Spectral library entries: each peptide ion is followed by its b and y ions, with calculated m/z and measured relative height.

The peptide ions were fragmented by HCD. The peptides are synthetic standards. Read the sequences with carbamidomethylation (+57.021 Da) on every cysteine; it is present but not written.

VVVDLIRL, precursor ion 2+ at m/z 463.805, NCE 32
199.1441|290 b2
288.2030|30 y2
298.2125|30 b3
401.2871|80 y3
514.3712|270 y4
629.3981|390 y5
728.4665|1000 y6
827.5349|130 y7

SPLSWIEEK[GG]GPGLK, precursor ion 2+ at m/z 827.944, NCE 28
147.1128|310 y1
185.0921|260 b2
260.1969|190 y2
298.1761|290 b3
385.2082|320 b4
414.2711|130 y4
471.2926|500 y5
571.2875|190 b5
679.3591|210 y11^2
684.3715|230 b6
713.4304|320 y6
735.9012|90 y12^2
754.8908|190 b13^2
784.4276|180 y13^2
813.4141|110 b7
842.4730|280 y7
942.4567|80 b8
971.5156|950 y8
1084.5997|1000 y9
1184.5946|190 b9
1241.6161|120 b10
1270.6790|400 y10
1357.7111|680 y11
1395.6903|150 b12
1470.7950|250 y12
1508.7744|130 b13

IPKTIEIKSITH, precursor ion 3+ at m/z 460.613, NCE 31
156.0768|361 y1
211.1441|66 b2
257.1244|148 y2
293.1714|66 y5^2
349.7134|262 y6^2
370.2085|33 y3
414.2347|33 y7^2
440.2867|49 b4
457.2405|311 y4
470.7767|33 y8^2
521.3006|262 y9^2
585.3355|590 y5
612.8817|16 b11^2
633.8745|1000 y11^2
682.4134|197 b6
698.4196|66 y6
795.4974|33 b7
827.4622|98 y7
940.5462|49 y8
1041.5939|131 y9

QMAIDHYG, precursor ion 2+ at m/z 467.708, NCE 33
239.1026|444 y2
260.1064|111 b2
302.6399|56 y5^2
331.1435|93 b3
376.1616|648 y3
430.1920|37 b7^2
491.1885|1000 y4
604.2725|519 y5
675.3097|871 y6
806.3502|130 y7

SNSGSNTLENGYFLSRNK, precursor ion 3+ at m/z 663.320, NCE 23
202.0822|474 b2
289.1143|118 b3
346.1357|13 b4
433.1678|13 b5
492.7667|39 y8^2
504.2889|13 y4
549.7881|26 y9^2
614.3094|79 y10^2
670.8515|132 y11^2
721.3754|158 y12^2
764.4413|39 y6
778.3968|197 y13^2
821.9128|211 y14^2
850.4235|434 y15^2
893.9396|1000 y16^2
984.5261|39 y8

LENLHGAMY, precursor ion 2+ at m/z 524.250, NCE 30
182.0812|980 y1
243.1339|350 b2
313.1216|250 y2
332.6743|30 b6^2
357.1768|120 b3
368.1928|140 b7^2
433.7131|10 b8^2
470.2609|50 b4
578.2391|300 y5
607.3198|130 b5
664.3413|150 b6
691.3232|90 y6
735.3784|1000 b7
805.3661|570 y7
866.4189|520 b8
934.4088|360 y8

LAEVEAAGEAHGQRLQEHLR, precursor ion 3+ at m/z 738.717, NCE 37
175.1190|240 y1
185.1284|600 b2
314.1711|470 b3
413.2395|40 b4
425.2619|150 y3
568.8178|80 y9^2
637.3472|60 y10^2
672.8658|310 y11^2
682.3631|30 y5
737.3871|50 y12^2
765.8978|510 y13^2
766.8944|100 b15^2
795.4471|70 y6
801.4164|590 y14^2
836.9349|780 y15^2
901.4562|1000 y16^2
950.9905|410 y17^2
1015.5118|280 y18^2
1051.0303|160 y19^2

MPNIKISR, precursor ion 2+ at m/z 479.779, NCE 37
175.1190|250 y1
229.1005|100 b2
252.1686|50 y4^2
262.1510|150 y2
308.7107|40 y5^2
343.1435|210 b3
349.2069|20 b6^2
365.7321|240 y6^2
375.2350|400 y3
414.2585|930 y7^2
456.2275|20 b4
503.3300|1000 y4
616.4141|680 y5
697.4066|20 b6
730.4570|960 y6
827.5098|640 y7

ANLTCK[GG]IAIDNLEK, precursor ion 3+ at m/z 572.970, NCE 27
147.1128|70 y1
186.0873|380 b2
276.1554|40 y2
299.1714|80 b3
366.2003|40 y6^2
389.2395|30 y3
400.2191|60 b4
401.6974|30 b6^2
458.2395|40 b7^2
503.2824|120 y4
560.2497|30 b5
579.3299|60 y9^2
618.3093|410 y5
659.3452|150 y10^2
709.8690|260 y11^2
731.3934|540 y6
766.4111|180 y12^2
802.4305|1000 y7
823.4326|50 y13^2
915.5146|200 y8
986.5088|50 b8
1157.6525|30 y9

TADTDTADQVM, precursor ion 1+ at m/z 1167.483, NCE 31
150.0583|100 y1
173.0921|330 b2
288.1190|650 b3
389.1667|520 b4
504.1936|1000 b5
605.2413|590 b6
676.2784|460 b7
791.3054|620 b8
919.3640|470 b9
1018.4324|220 b10

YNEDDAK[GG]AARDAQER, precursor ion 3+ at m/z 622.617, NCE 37
175.1190|300 y1
278.1135|220 b2
304.1616|30 y2
387.6963|20 y6^2
407.1561|10 b3
423.2148|70 y7^2
432.2201|30 y3
458.7334|240 y8^2
503.2572|440 y4
579.8024|140 y9^2
615.3209|940 y10^2
618.2842|120 y5
672.8344|700 y11^2
730.3478|710 y12^2
794.8691|1000 y13^2
845.4224|10 y7
851.8906|710 y14^2
916.4595|10 y8